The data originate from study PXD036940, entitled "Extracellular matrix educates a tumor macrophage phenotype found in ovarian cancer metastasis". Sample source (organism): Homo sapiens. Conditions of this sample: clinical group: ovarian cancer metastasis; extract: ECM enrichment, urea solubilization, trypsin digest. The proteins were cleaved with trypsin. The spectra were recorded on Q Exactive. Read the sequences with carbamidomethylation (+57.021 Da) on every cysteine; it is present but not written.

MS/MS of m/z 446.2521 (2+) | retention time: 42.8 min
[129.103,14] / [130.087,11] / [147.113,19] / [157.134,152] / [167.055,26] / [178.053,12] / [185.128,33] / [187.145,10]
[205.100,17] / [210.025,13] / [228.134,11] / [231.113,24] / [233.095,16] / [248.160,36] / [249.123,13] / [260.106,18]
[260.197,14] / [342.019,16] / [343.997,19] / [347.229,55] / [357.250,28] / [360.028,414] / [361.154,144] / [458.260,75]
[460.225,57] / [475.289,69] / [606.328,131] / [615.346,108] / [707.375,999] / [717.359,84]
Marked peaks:
707.375,y6
157.134,a2
361.154,int. TMQ
606.328,y5
458.260,y4-NH3
475.289,y4
460.225,int. TMQV
347.229,y3
248.160,y2
185.128,b2
147.113,y1
260.106,int. MQ
205.100,int. TM-CO
233.095,int. TM
129.103,y1-H2O
228.134,int. QV
130.087,y1-NH3
Matches:
- AITMQVTK (prob. 99%)
Modified residues: none; Calculated mass: 890.4895 Da; Precursor error: +0.1 ppm; Matched intensity: 70%; From protein: ATP-dependent DNA helicase Q1 (RECQL, P46063); Protein's organism: Homo sapiens; Neutral mass: 890.490 Da; Specificity: one end was not made by the enzyme; Stretches of unproven order: A1-I2